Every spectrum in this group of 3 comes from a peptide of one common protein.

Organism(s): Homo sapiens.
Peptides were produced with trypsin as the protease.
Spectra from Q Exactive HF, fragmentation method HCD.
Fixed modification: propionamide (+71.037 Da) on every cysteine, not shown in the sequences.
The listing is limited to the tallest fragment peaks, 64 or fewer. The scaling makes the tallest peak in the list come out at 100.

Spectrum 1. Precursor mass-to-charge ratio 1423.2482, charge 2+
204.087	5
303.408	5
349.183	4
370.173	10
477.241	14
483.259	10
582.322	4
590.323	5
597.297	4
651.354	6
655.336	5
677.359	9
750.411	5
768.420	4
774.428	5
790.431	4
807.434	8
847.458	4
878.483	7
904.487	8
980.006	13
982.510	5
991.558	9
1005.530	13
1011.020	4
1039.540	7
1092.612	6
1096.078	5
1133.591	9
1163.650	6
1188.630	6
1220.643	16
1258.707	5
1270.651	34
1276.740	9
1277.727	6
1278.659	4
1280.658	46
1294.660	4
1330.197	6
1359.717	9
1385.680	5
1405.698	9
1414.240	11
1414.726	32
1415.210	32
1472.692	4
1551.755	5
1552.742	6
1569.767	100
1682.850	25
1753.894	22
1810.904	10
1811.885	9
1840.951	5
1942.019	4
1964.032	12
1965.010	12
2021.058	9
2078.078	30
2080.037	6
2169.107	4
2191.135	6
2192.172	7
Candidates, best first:
#1 VSVPSGQIGGPIALPSDHQTGGLSIGASSR	0.99
Fragment assignments:
204.087	5	?
303.408	5	?
349.183	4	y3
370.173	10	PSGQ internal
477.241	14	y5
483.259	10	PSGQI internal
582.322	4	?
590.323	5	y6
597.297	4	?
651.354	6	?
655.336	5	b7
677.359	9	y7
750.411	5	b8-H2O
768.420	4	b8
774.428	5	?
790.431	4	y8
807.434	8	b9-H2O
847.458	4	y9
878.483	7	?
904.487	8	y10
980.006	13	?
982.510	5	y20++
991.558	9	?
1005.530	13	y11
1011.020	4	y21++
1039.540	7	y22++
1092.612	6	b12
1096.078	5	y23++
1133.591	9	y12
1163.650	6	b13
1188.630	6	y25++
1220.643	16	?
1258.707	5	b14-H2O
1270.651	34	y13
1276.740	9	b14
1277.727	6	?
1278.659	4	?
1280.658	46	y27++
1294.660	4	?
1330.197	6	y28++
1359.717	9	?
1385.680	5	y14
1405.698	9	?
1414.240	11	prec-H2O++
1414.726	32	prec-NH3++
1415.210	32	?
1472.692	4	y15
1551.755	5	y16-H2O
1552.742	6	y16-NH3
1569.767	100	y16
1682.850	25	y17
1753.894	22	y18
1810.904	10	?
1811.885	9	?
1840.951	5	b19
1942.019	4	b20
1964.032	12	y20
1965.010	12	?
2021.058	9	y21
2078.078	30	y22
2080.037	6	?
2169.107	4	b23
2191.135	6	y23
2192.172	7	?

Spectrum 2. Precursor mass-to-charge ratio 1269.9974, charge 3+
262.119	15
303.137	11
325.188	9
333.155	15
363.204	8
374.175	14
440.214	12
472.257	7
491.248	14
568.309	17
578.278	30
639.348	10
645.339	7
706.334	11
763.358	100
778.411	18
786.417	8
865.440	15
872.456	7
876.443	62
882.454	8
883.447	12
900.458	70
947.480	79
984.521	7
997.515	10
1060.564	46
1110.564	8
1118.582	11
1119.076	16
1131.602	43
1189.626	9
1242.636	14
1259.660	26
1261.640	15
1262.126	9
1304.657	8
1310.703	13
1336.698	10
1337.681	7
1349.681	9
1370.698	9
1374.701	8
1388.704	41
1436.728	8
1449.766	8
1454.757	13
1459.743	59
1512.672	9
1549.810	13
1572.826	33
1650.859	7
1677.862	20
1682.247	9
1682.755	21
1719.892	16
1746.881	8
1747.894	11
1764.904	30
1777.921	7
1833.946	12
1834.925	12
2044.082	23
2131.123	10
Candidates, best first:
#1 NFAKPSPSAPPPASSLQSPLNFLAEQALALGQSSQEK	0.99
Fragment assignments:
262.119	15	b2
303.137	11	?
325.188	9	PLN internal
333.155	15	b3
363.204	8	APPP internal
374.175	14	?
440.214	12	PSPSA internal
472.257	7	PLNF internal
491.248	14	y4
568.309	17	?
578.278	30	y5
639.348	10	?
645.339	7	b6
706.334	11	y6
763.358	100	y7
778.411	18	y15-NH3++
786.417	8	?
865.440	15	?
872.456	7	?
876.443	62	y8
882.454	8	b9-H2O
883.447	12	?
900.458	70	b9
947.480	79	y9
984.521	7	?
997.515	10	b10
1060.564	46	y10
1110.564	8	?
1118.582	11	b22++
1119.076	16	b22++ isotope
1131.602	43	y11
1189.626	9	?
1242.636	14	y12-NH3
1259.660	26	y12
1261.640	15	?
1262.126	9	?
1304.657	8	?
1310.703	13	?
1336.698	10	?
1337.681	7	?
1349.681	9	b14
1370.698	9	y13-H2O
1374.701	8	b27++
1388.704	41	y13
1436.728	8	b15
1449.766	8	?
1454.757	13	y28++
1459.743	59	y14
1512.672	9	?
1549.810	13	b16
1572.826	33	y15
1650.859	7	b33-NH3++
1677.862	20	b17
1682.247	9	?
1682.755	21	?
1719.892	16	y16
1746.881	8	b18-H2O
1747.894	11	b18-H2O isotope
1764.904	30	b18
1777.921	7	?
1833.946	12	y17
1834.925	12	?
2044.082	23	y19
2131.123	10	y20

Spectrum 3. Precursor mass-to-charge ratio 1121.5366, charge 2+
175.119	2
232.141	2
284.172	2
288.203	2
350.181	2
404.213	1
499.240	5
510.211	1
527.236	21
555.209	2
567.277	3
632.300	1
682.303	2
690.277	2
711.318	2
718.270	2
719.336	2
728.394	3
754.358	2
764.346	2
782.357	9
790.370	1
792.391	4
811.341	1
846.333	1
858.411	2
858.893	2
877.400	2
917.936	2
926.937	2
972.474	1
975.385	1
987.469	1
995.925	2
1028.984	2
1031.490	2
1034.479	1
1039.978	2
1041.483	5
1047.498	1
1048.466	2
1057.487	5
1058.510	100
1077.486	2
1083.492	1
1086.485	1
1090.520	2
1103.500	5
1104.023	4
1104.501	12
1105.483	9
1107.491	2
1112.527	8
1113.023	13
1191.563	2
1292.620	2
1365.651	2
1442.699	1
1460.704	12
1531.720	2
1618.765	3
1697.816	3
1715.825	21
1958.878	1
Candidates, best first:
#1 GQGFHPSAPATSGGLSASSSSSHK	0.99
Fragment assignments:
175.119	2	?
232.141	2	?
284.172	2	y2
288.203	2	?
350.181	2	?
404.213	1	?
499.240	5	a5
510.211	1	b5-NH3
527.236	21	b5
555.209	2	?
567.277	3	?
632.300	1	y6
682.303	2	?
690.277	2	?
711.318	2	b7
718.270	2	?
719.336	2	y7
728.394	3	?
754.358	2	a8
764.346	2	b8-H2O
782.357	9	b8
790.370	1	y8
792.391	4	?
811.341	1	?
846.333	1	?
858.411	2	y19++
858.893	2	?
877.400	2	y9
917.936	2	y20-H2O++
926.937	2	y20++
972.474	1	y10-H2O
975.385	1	?
987.469	1	?
995.925	2	?
1028.984	2	y22++
1031.490	2	?
1034.479	1	b11-NH3
1039.978	2	b23-NH3++
1041.483	5	?
1047.498	1	y11
1048.466	2	b23++
1057.487	5	?
1058.510	100	?
1077.486	2	?
1083.492	1	?
1086.485	1	?
1090.520	2	?
1103.500	5	?
1104.023	4	?
1104.501	12	?
1105.483	9	?
1107.491	2	?
1112.527	8	prec-H2O++
1113.023	13	prec-NH3++
1191.563	2	y13
1292.620	2	y14
1365.651	2	b15
1442.699	1	y16-H2O
1460.704	12	y16
1531.720	2	y17
1618.765	3	y18
1697.816	3	b19
1715.825	21	y19
1958.878	1	b22

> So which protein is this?
Ubinuclein-1 (UBN1, Q9NPG3).

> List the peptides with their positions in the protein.
VSVPSGQIGGPIALPSDHQTGGLSIGASSR (610-639), NFAKPSPSAPPPASSLQSPLNFLAEQALALGQSSQEK (717-753), GQGFHPSAPATSGGLSASSSSSHK (851-874).

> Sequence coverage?
The covered part amounts to 91 of 1134 residues (8%).